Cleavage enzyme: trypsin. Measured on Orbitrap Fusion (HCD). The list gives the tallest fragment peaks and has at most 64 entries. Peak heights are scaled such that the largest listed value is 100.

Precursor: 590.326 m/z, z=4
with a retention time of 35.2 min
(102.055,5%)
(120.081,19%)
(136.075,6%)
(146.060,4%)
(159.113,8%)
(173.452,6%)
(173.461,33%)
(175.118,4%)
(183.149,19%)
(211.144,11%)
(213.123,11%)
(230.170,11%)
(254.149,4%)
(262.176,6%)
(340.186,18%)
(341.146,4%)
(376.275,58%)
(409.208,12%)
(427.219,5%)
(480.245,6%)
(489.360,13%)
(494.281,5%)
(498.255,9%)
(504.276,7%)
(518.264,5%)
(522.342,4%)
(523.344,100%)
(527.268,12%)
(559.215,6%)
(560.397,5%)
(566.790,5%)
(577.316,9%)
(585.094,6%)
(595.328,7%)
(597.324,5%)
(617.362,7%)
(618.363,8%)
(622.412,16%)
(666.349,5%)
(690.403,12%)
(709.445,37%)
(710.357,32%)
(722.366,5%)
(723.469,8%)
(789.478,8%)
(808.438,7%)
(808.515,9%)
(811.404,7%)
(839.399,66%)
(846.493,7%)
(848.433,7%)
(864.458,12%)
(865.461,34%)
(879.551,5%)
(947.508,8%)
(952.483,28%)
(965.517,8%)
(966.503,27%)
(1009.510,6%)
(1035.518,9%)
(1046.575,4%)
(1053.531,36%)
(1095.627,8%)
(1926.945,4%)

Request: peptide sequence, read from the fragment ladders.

Neutral precursor mass: 2357.275 Da, from m/z 590.326 at charge 4+.

y series | from C-terminus | start H2O + H+ (19.018):
y1 376.275: +357.257 = K(+229.16)
y2 523.344: +147.069 = F
y3 622.412: +99.068 = V
y4 709.445: +87.033 = S
y5 808.515: +99.070 = V
y6 879.551: +71.036 = A
y8 1095.627: +216.076 = a gap that could be D + T, or E + S
From the last y ion to the whole peptide (MH+): 1262.66 = residues left unassigned

b series (read from the N-terminus; start 1.007, a proton):
b2 494.281: +493.274 = a gap that could be T + Y, after taking off the terminal +229.16
b3 595.328: +101.047 = T
b4 710.357: +115.029 = D
b5 839.399: +129.042 = E
b6 952.483: +113.084 = L/I
b7 1053.531: +101.048 = T

Given the precursor mass, the b ion at 1053.531 and the y ion at 1095.627 break bonds that are 210.13 apart: a gap that could be L/I + P

Result: <493.274>TDELT<210.13><216.076>AVSVFK(tmt), incomplete where a mass is shown. Any L could be I.

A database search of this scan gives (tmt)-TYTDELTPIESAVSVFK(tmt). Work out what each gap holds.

493.274: (tmt)-TY, 493.274 by calculation
210.13: PI, 210.137 by calculation
216.076: ES, 216.075 by calculation
Total: 2357.277 Da calculated, 2357.275 Da from the precursor.

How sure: confident
Fragment assignments: 376.275 y1 | 523.344 y2 | 262.176 y2(2+) | 622.412 y3 | 709.445 y4 | 808.515 y5 | 879.551 y6 | 1095.627 y8 | 494.281 b2 | 595.328 b3 | 710.357 b4 | 839.399 b5 | 952.483 b6 | 1053.531 b7 | 577.316 b3-18 | 1035.518 b7-18 | 811.404 a5 | 183.149 internal PI-28 | 211.144 internal PI | 340.186 internal PIE | 427.219 internal PIES | 498.255 internal PIESA | 597.324 internal PIESAV | 102.055 immonium E | 120.081 immonium F | 136.075 immonium Y | 230.170 tag ion